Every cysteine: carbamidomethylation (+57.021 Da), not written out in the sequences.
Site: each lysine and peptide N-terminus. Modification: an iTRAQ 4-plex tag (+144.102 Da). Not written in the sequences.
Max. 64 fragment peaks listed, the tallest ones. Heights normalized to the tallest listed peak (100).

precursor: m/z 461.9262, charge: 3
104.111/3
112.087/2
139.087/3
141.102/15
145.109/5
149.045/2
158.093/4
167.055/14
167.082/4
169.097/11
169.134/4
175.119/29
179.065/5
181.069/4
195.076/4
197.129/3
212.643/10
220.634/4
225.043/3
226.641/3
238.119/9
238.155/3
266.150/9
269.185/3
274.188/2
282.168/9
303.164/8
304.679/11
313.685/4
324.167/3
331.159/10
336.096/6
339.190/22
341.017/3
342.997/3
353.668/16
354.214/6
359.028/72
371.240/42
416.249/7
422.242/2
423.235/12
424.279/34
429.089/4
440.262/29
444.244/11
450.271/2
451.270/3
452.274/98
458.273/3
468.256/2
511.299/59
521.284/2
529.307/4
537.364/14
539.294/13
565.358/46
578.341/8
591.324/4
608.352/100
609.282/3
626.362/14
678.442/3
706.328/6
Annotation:
- imm R-NH3, 112.087
- internal PA-CO, 141.102
- intact tag, 145.109
- y1-NH3, 158.093
- internal PA, 169.097
- internal PV-CO, 169.134
- y1, 175.119
- internal PV, 197.129
- y4-H3PO4++, 220.634
- b3++, 226.641
- y2, 274.188
- b1, 282.168
- y6-H3PO4++, 304.679
- internal PAS[+79.9663], 336.096
- b2, 339.190
- y6++, 353.668
- y3-NH3, 354.214
- y3, 371.240
- a3, 424.279
- y4-H3PO4, 440.262
- b3, 452.274
- y5-H3PO4, 511.299
- a4, 537.364
- b4, 565.358
- y6-H3PO4, 608.352
- y5, 609.282
- b5, 678.442
- y6, 706.328
First choice: HGLLLPAS[+79.9663]PVR, probability 99%
Formula: C57[13C]3H103N17[15N]O17P
Organism: Mus musculus
Measured neutral mass: 1382.757 Da
Stretches of unproven order: A7-S8

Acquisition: The sample originates from Mus musculus. Conditions of this sample: material: primary astrocytes; extract: singly phosphorylated peptides; fraction: 2. Enzyme used for proteolysis: trypsin. The mass spectrometer was Q Exactive.